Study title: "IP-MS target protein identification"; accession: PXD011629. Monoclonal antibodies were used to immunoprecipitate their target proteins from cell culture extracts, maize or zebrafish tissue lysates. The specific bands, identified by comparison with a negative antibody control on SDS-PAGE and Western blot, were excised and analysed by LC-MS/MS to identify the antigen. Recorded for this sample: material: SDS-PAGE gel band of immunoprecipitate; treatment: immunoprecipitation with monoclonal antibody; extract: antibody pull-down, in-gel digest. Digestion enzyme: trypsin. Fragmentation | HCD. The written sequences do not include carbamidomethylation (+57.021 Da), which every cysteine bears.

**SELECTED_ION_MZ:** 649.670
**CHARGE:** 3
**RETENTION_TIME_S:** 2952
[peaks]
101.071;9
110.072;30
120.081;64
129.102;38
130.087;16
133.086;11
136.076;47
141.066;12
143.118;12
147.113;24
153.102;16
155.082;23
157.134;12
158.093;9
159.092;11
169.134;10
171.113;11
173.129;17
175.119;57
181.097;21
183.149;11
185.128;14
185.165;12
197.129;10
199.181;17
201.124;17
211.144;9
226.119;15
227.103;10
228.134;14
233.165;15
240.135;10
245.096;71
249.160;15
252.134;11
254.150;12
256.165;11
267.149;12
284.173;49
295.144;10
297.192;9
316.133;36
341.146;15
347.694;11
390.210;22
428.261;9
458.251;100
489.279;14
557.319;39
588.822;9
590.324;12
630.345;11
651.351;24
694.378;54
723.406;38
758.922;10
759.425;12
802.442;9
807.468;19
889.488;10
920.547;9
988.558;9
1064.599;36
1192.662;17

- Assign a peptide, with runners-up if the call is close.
  ADPM[+15.9949]APGVQGSLLHVPWR [0.99]

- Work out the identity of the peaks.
  175.119 is y(1) | 458.251 is y(3) | 557.319 is y(4) | 694.378 is y(5) | 347.694 is y(5)++ | 807.468 is y(6) | 920.547 is y(7) | 1064.599 is y(9) | 1192.662 is y(10) | 723.406 is y(13)++ | 758.922 is y(14)++ | 158.093 is y(1)-NH3 | 226.119 is APG internal | 254.150 is PGV internal | 316.133 is PM[+15.9949]A internal | 101.071 is immonium Q | 110.072 is immonium H | 159.092 is immonium W | 759.425 is y(14)++ 13C

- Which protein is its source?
  Chromosome transmission fidelity protein 18 homolog (CHTF18, Q8WVB6, Homo sapiens), residues 194 to 211.